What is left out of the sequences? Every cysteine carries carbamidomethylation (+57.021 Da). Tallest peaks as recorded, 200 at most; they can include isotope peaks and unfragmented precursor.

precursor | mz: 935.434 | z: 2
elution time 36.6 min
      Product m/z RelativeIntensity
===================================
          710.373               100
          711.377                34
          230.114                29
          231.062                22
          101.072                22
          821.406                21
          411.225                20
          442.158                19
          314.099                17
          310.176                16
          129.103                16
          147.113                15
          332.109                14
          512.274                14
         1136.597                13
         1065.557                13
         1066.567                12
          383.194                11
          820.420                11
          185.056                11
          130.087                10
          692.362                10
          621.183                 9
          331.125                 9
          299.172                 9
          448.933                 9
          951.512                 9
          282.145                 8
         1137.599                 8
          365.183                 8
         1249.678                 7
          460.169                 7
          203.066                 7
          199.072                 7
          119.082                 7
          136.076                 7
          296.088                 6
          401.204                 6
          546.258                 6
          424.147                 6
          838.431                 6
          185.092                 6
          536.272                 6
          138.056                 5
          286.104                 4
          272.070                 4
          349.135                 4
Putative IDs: {"DDTECLANLQPTTTYK": 0.98}
Elemental formula: C78H124N20O31S | Taxon: Equus caballus | Neutral mass: 1868.853 Da | Stretches of unproven order: E4-C5, P11-T12
Ion assignments:
101.072 → immonium Q
129.103 → y1-H2O
130.087 → y1-NH3
136.076 → immonium Y
147.113 → y1
203.066 → a2
231.062 → b2
299.172 → int(LAN)
310.176 → y2
314.099 → b3-H2O
332.109 → b3
401.204 → int(PTTT)
411.225 → y3
512.274 → y4
621.183 → b5
692.362 → y6-H2O
710.373 → y6
711.377 → y6 M+1
820.420 → y7-H2O
821.406 → y7-NH3
838.431 → y7
951.512 → y8
1065.557 → y9
1066.567 → y9 M+1
1136.597 → y10
1137.599 → y10 M+1
1249.678 → y11

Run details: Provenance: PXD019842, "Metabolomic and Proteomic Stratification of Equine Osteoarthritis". The sample was obtained from Equus caballus. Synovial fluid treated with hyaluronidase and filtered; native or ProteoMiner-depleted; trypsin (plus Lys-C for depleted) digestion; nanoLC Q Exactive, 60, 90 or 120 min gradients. Sample conditions: material: synovial fluid; extract: native (no depletion). The digesting enzyme was trypsin. Tandem mass spectra were obtained on Q Exactive.